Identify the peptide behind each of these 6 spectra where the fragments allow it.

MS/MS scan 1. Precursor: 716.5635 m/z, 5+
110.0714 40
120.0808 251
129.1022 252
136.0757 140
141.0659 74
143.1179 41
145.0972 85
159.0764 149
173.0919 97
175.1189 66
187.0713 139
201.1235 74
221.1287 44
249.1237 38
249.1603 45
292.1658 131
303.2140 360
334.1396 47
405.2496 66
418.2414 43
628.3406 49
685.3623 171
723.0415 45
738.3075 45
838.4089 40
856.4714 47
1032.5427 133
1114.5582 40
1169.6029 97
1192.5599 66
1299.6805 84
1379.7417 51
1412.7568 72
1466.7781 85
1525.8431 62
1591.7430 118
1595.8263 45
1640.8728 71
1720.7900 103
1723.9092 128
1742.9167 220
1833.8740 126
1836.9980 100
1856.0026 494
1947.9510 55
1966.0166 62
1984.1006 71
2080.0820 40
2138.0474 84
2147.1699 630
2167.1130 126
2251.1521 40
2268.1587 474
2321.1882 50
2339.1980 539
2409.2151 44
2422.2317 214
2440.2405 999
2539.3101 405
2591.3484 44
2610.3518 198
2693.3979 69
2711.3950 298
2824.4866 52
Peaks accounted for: -
Peptide call: unassigned

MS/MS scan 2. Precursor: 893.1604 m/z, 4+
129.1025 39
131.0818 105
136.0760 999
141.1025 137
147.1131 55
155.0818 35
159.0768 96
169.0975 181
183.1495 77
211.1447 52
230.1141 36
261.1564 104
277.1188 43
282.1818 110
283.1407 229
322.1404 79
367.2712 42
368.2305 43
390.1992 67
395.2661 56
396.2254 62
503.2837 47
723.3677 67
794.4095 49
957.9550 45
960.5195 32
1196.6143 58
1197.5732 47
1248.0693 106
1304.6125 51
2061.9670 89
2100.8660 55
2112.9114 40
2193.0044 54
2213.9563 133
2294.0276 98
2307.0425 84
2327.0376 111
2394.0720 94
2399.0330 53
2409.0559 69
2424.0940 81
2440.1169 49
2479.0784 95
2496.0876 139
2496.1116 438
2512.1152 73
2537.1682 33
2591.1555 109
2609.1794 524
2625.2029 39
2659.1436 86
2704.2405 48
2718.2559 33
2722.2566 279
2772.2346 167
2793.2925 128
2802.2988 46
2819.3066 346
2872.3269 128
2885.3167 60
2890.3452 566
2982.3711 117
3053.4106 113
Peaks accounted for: -
Peptide call: not identified

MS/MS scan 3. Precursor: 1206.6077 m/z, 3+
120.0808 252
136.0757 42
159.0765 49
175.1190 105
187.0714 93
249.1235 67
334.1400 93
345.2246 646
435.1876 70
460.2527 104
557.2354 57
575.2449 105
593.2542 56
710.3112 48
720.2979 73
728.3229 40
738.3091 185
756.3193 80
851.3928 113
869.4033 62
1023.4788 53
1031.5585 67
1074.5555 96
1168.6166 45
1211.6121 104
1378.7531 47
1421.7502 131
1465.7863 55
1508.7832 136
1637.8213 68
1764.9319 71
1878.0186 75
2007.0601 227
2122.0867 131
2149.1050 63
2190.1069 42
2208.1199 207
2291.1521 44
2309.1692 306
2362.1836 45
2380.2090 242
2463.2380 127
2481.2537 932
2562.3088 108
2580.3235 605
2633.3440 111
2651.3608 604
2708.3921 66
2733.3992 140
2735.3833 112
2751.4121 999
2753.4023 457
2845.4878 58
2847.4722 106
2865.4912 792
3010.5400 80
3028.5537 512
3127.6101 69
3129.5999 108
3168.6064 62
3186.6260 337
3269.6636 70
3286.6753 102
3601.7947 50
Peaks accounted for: -
Peptide call: no confident match

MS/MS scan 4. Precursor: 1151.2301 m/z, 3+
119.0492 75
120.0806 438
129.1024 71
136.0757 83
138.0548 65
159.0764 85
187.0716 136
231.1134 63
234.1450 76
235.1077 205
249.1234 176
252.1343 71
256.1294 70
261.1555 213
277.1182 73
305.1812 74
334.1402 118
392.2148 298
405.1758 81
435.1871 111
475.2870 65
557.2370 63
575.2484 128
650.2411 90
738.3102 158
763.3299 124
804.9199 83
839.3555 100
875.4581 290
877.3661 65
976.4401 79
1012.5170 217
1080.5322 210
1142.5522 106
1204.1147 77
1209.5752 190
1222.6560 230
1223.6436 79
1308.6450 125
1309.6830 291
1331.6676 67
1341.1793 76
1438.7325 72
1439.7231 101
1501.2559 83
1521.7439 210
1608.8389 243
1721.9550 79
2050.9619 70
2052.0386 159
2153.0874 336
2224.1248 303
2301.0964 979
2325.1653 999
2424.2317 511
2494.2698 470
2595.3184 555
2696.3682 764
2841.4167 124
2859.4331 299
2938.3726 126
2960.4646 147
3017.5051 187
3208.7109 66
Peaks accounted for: 120.0806 = immonium F; 136.0757 = immonium Y; 234.1450 = b4-18^2
Peptide call: IKWGDAGAEYVVESTGVFTTMEKAGAHLQGGAK(ac) at M+1
Certainty: 35%
Close rivals: IK(ac)WGDAGAEYVVESTGVFTTMEKAGAHLQGGAK at M+1 [10%]; IK(ac)WGDAGAEYVVESTGVFTTMEKAGAHLQ(deam)GGAK [10%]

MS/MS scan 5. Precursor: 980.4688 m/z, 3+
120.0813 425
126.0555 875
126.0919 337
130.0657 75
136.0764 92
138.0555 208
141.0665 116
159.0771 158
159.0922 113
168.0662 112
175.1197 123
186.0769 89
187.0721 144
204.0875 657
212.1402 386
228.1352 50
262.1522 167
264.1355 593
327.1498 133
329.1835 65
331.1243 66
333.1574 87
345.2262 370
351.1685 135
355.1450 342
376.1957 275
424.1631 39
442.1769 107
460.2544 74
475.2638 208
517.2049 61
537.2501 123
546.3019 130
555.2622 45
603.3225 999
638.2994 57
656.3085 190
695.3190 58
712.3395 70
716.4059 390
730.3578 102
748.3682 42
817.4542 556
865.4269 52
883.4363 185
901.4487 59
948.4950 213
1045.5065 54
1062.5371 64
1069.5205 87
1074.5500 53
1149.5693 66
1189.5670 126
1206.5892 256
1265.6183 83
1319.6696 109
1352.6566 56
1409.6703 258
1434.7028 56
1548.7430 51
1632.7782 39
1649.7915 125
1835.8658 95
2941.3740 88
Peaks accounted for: -
Peptide call: unknown

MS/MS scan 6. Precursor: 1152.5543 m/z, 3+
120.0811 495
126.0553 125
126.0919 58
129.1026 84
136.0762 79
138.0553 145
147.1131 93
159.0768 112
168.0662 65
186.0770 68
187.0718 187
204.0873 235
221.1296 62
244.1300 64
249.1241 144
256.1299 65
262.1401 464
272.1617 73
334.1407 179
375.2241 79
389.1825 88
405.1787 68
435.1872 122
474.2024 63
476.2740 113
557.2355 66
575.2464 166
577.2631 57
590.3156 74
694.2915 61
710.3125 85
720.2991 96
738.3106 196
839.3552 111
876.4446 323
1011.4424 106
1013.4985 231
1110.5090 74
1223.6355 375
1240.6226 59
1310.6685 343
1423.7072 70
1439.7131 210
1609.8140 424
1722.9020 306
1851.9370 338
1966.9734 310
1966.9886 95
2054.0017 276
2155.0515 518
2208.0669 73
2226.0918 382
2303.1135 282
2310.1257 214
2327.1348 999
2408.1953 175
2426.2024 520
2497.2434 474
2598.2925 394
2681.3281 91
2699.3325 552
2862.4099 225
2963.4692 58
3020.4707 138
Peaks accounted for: 2426.2024 = y24-18; 876.4446 = b16^2; 1011.4424 = b8
Peptide call: KNHEEEMLALRGQTGGDVNVEM(ox)DAAPGVDLSR at M+1
Certainty: 30%
Close rivals: PPAEPSPFQPDPVDQVLFDNEFDAESQRKR [10%]; KNHEEEMLALRGQTGGDVNVEMDAAP(ox)GVDLSR at M+1 [5%]

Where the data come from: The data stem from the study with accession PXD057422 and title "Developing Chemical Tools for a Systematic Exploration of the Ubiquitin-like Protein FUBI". Taxonomy: Homo sapiens. The digesting enzyme was trypsin. The peptides were measured on Orbitrap Exploris 480. Peaks come from MaxQuant's processed lists, in which most multiply charged fragments are given as 1+.